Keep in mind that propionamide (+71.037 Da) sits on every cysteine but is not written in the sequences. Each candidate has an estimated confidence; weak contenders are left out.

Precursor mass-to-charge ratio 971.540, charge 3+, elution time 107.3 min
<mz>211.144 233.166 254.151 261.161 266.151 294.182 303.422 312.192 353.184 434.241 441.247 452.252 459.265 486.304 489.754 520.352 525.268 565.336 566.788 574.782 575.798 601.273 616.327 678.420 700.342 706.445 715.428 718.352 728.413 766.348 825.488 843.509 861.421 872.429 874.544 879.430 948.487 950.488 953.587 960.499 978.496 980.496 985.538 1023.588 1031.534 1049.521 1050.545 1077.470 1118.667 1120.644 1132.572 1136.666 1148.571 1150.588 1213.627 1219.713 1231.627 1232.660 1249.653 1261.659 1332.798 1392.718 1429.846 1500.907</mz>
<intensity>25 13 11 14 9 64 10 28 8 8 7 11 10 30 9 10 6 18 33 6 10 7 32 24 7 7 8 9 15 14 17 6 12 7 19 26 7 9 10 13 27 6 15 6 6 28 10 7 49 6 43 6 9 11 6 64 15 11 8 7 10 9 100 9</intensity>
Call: FLTADM[Oxidation]ALVATVYAPITFPPASVLLFK - 99%
Theoretical neutral mass: 2911.5809 Da
Share of listed intensity explained: 65%
Bond coverage: 15 of 26
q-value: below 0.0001
From protein: Pre-rRNA-processing protein TSR1 homolog (TSR1, Q2NL82)
Location: 643-669
Neutral mass: 2911.598 Da
Residues whose order the peaks leave open: F1-L2, T3-A7, A10-T11, Y13-A14, P20-A21, S22-V23, F26-K27
Labelled peaks:
* 294.182 = y2
* 520.352 = y4
* 706.445 = y6
* 874.544 = y8
* 486.304 = y9 2+
* 1118.667 = y10
* 1219.713 = y11
* 1332.798 = y12
* 1429.846 = y13
* 715.428 = y13 2+
* 261.161 = b2
* 766.348 = b7
* 879.430 = b8
* 978.496 = b9
* 1150.588 = b11
* 1249.653 = b12
* 953.587 = y9-H2O
* 861.421 = b8-H2O
* 960.499 = b9-H2O
* 985.538 = b10-CH4SO
* 1031.534 = b10-H2O
* 1132.572 = b11-H2O
* 233.166 = a2
* 211.144 = int(PI)
* 266.151 = int(PPA)
* 312.192 = int(PIT)
* 353.184 = int(PPAS)
* 452.252 = int(PPASV)
* 459.265 = int(PITF)
* 565.336 = int(PPASVL)

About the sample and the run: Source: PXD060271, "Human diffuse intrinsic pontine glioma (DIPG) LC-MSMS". The analysed material came from Homo sapiens. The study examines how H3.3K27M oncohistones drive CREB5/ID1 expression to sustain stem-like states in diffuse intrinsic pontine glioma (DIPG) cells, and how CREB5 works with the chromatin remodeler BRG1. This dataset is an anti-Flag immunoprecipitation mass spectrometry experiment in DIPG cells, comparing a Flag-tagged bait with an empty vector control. Protease for the digest: trypsin. Instrument: Q Exactive HF (fragmentation by HCD).